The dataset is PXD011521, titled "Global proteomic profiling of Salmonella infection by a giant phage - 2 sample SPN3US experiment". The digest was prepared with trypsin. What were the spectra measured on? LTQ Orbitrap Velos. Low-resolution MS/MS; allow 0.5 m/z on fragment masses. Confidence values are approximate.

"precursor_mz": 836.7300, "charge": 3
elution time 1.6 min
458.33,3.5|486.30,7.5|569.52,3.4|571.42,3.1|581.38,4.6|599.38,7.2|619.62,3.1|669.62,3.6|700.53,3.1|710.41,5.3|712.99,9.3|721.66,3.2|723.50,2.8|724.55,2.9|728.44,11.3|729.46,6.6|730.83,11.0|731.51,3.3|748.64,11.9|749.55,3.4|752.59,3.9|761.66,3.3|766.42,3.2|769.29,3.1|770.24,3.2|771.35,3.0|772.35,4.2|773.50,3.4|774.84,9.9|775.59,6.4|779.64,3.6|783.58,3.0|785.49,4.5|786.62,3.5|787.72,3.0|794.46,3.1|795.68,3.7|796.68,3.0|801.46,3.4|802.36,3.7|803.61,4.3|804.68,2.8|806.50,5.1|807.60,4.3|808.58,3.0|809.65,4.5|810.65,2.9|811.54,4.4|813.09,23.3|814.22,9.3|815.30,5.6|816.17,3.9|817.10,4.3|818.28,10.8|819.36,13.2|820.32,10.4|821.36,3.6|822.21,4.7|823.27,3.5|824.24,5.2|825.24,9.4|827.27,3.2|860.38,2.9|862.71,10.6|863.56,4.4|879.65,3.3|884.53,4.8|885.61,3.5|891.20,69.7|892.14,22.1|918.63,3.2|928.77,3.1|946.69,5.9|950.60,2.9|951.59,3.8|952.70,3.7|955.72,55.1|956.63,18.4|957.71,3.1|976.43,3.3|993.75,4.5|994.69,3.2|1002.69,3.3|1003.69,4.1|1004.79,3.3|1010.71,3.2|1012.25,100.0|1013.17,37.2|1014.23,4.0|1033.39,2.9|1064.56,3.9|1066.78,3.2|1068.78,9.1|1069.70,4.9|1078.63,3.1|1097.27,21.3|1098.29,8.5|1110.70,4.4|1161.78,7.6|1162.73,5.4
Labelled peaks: 748.64 -> y13++, 813.09 -> y14++, 862.71 -> y15++, 891.20 -> y16++, 955.72 -> y17++, 1012.25 -> y18++, 1068.78 -> y19++, 1097.27 -> y20++, 774.84 -> y21+++, 599.38 -> b6+, 728.44 -> b7+, 785.49 -> b8+, 884.53 -> b9+, 712.99 -> y12++ or y19+++, 729.46 -> b7+ iso1, 885.61 -> b9+ iso1
Suggested sequence: GEEGILEGVEASVTTFRN[Deamidated]DVDNR
Reliability: leaning, 80%
Runners-up: GEEGILEGVEASVTTFRNDVDN[Deamidated]R, doubtful, 10%
The doubt is over which residue is modified.
Measured neutral mass: 2507.168 Da